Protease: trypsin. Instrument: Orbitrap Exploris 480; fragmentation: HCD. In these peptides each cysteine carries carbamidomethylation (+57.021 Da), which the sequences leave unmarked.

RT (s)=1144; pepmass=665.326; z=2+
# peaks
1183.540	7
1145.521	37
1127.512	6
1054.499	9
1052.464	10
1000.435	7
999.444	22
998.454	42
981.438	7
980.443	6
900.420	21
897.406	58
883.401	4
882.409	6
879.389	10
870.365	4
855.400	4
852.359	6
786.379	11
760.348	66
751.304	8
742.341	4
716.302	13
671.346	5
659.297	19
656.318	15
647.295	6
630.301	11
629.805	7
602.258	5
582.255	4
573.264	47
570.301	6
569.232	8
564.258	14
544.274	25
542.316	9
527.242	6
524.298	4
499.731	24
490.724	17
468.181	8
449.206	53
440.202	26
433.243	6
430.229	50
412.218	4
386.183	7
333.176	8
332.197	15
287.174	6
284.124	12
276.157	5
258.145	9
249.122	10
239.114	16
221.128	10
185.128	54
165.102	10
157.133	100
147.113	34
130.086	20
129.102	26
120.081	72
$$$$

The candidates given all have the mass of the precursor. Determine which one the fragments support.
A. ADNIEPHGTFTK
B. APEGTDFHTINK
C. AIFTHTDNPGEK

The answer is C. Matched b and y ions per candidate: 3 for A, 3 for B and 23 for C.

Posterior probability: 99%
Peak annotations:
  147.113 y(1)
  276.157 y(2)
  333.176 y(3)
  430.229 y(4)
  544.274 y(5)
  659.297 y(6)
  760.348 y(7)
  897.406 y(8)
  449.206 y(8)²⁺
  998.454 y(9)
  499.731 y(9)²⁺
  1145.521 y(10)
  573.264 y(10)²⁺
  629.805 y(11)²⁺
  185.128 b(2)
  332.197 b(3)
  433.243 b(4)
  570.301 b(5)
  671.346 b(6)
  786.379 b(7)
  900.420 b(8)
  1054.499 b(10)
  1183.540 b(11)
  129.102 y(1)-H2O
  130.086 y(1)-NH3
  258.145 y(2)-H2O
  412.218 y(4)-H2O
  527.242 y(5)-NH3
  742.341 y(7)-H2O
  879.389 y(8)-H2O
  440.202 y(8)-H2O²⁺
  1127.512 y(10)-H2O
  564.258 y(10)-H2O²⁺
  882.409 b(8)-H2O
  883.401 b(8)-NH3
  980.443 b(9)-NH3
  490.724 b(9)-NH3²⁺
  157.133 a(2)
  656.318 parent-H2O²⁺
  221.128 int FT-CO
  239.114 int TH
  249.122 int FT
  284.124 int PGE
  386.183 int FTH
  468.181 int HTDN
  120.081 imm. F